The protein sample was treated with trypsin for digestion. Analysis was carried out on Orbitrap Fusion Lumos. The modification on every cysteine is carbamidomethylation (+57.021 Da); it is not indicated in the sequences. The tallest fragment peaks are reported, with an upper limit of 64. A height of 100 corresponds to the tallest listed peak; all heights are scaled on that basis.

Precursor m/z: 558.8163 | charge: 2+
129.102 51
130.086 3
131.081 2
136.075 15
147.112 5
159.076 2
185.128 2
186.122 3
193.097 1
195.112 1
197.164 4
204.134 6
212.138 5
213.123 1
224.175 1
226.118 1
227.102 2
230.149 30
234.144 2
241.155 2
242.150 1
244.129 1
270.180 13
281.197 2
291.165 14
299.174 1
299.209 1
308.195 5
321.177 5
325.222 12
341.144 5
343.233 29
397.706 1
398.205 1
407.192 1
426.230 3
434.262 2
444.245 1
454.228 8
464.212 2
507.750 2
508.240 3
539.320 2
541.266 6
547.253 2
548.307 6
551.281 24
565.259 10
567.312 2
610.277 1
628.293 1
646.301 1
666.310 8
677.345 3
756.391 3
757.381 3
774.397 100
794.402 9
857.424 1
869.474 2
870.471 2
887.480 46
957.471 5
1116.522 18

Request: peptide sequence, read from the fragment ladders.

Neutral mass 1115.618 Da (precursor m/z 558.8163, 2+).

Beginning at water plus a proton (19.018), read the y ions from the C-terminus:
y1 147.112: +128.094 = K
y2 234.144: +87.032 = S
y3 321.177: +87.033 = S
y4 434.262: +113.085 = L/I
y5 548.307: +114.045 = N
y6 677.345: +129.038 = E
y7 774.397: +97.052 = P
y8 887.480: +113.083 = L/I
The whole peptide (MH+) lies 229.15 above the last y ion, matching a gap that could be K + T

For the b series, read from the N-terminus and start from a proton (1.007):
b2 230.149: +229.142 = a gap that could be K + T
b3 343.233: +113.084 = L/I

Result: (229.142 Da)LPENLSSK, incomplete where a mass is shown. Mass does not tell L from I, so L stands for either.

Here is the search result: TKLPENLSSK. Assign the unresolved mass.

229.142 Da is TK, whose residues add up to 229.143.
The peptide's calculated mass is 1115.619 Da.

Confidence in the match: 0.99
Peak identities: [(129.102, "y1-18"), (130.086, "y1-17"), (147.112, "y1"), (212.138, "b2-18"), (213.123, "b2-17"), (227.102, "internal PE"), (230.149, "b2"), (234.144, "y2"), (321.177, "y3"), (325.222, "b3-18"), (341.144, "internal PEN"), (343.233, "b3"), (434.262, "y4"), (444.245, "y8^2"), (454.228, "internal LPEN"), (548.307, "y5"), (628.293, "internal PENLSS"), (677.345, "y6"), (756.391, "y7-18"), (774.397, "y7"), (869.474, "y8-18"), (870.471, "y8-18 M+1"), (887.480, "y8")]